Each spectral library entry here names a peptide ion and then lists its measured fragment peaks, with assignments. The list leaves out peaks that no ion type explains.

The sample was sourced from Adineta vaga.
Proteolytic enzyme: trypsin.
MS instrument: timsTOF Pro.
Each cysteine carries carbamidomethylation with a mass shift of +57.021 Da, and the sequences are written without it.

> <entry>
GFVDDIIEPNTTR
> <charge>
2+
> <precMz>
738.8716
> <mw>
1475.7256
- Mz 304.16 Int 66 b3
- Mz 330.13 Int 56 internal VDD
- Mz 362.17 Int 30 internal FVD
- Mz 419.19 Int 82 b4
- Mz 443.21 Int 40 internal VDDI
- Mz 457.23 Int 58 internal DDII
- Mz 516.21 Int 51 b5-18
- Mz 534.22 Int 295 b5
- Mz 588.31 Int 746 y5
- Mz 619.31 Int 133 a6
- Mz 629.29 Int 87 b6-18
- Mz 636.83 Int 32 y11^2
- Mz 647.30 Int 229 b6
- Mz 717.35 Int 695 y6
- Mz 732.39 Int 37 a7
- Mz 742.38 Int 48 b7-18
- Mz 760.39 Int 63 b7
- Mz 830.44 Int 999 y7
- Mz 889.44 Int 42 b8
- Mz 890.43 Int 44 b8 isotope
- Mz 943.52 Int 175 y8
- Mz 1058.55 Int 224 y9
- Mz 1173.57 Int 222 y10
- Mz 1272.64 Int 29 y11
END
ID confidence: 99%

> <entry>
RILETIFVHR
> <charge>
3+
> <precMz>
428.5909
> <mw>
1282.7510
- Mz 237.14 Int 43 internal VH
- Mz 295.15 Int 100 y2-17
- Mz 298.18 Int 51 b5-18^2
- Mz 312.18 Int 106 y2
- Mz 355.28 Int 86 a3
- Mz 383.28 Int 91 b3
- Mz 411.25 Int 375 y3
- Mz 484.33 Int 183 a4
- Mz 512.32 Int 577 b4
- Mz 541.29 Int 116 y4-17
- Mz 558.32 Int 999 y4
- Mz 585.38 Int 375 a5
- Mz 595.36 Int 241 b5-18
- Mz 613.37 Int 712 b5
- Mz 671.40 Int 256 y5
- Mz 698.46 Int 244 a6
- Mz 726.45 Int 183 b6
- Mz 772.45 Int 39 y6
- Mz 873.53 Int 98 b7
END
ID confidence: 99%

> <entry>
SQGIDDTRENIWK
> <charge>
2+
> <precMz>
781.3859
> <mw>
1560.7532
- Mz 333.19 Int 936 y2
- Mz 446.28 Int 535 y3
- Mz 558.75 Int 755 b10^2
- Mz 560.31 Int 315 y4
- Mz 615.29 Int 420 b11^2
- Mz 708.33 Int 333 b12^2
- Mz 729.36 Int 443 y12-17^2
- Mz 772.38 Int 956 precursor-18^2
- Mz 946.51 Int 999 y7
- Mz 1061.53 Int 470 y8
- Mz 1116.49 Int 844 b10
- Mz 1201.58 Int 928 a11
- Mz 1229.58 Int 682 b11
- Mz 1230.58 Int 794 b11 isotope
- Mz 1346.67 Int 563 y11
END
ID confidence: 99%